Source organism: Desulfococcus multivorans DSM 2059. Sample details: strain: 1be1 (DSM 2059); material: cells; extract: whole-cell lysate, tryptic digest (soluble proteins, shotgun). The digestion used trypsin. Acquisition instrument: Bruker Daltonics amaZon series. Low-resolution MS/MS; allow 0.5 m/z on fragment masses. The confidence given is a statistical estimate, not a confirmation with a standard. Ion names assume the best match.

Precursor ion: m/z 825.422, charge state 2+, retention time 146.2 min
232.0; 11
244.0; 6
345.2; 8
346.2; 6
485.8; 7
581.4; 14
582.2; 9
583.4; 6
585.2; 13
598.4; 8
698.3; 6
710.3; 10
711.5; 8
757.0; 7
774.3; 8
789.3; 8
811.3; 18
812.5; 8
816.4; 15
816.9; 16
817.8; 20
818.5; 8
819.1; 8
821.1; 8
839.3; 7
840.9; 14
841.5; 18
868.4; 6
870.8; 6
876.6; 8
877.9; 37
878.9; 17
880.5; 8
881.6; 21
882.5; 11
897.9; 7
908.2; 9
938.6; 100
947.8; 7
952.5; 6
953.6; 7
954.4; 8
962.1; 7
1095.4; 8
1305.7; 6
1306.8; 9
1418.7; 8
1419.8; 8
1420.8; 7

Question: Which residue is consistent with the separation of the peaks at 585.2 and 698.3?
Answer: Gap 113.1: leucine or isoleucine (L/I), residue mass 113.1.

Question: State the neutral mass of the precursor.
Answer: Subtract 1.00728 from the m/z and multiply the result by 2: 1648.829 Da.

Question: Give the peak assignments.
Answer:
- y2 +GR, 232.0
- y3 +L, 345.2
- y5 +HV, 581.4
- y6 +E, 710.3
- y7 +E, 839.3
- y8 +I, 952.5
- b5, 585.2
- b6 +L, 698.3
- b7 +I, 811.3
- b11, 1305.7
- b12 +L, 1418.7
- parent-H2O 2+, 816.4
- b7 isotope, 812.5
- b12 isotope, 1419.8

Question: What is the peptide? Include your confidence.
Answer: [Gln->pyro-Glu]-QVMNELIEEHVLGR, secure

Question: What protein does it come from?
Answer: Hemerythrin HHE cation binding domain protein (dsmv_0900, S7VDS9), residues 77 to 90.

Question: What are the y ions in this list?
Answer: y2, y3, y5, y6, y7 and y8.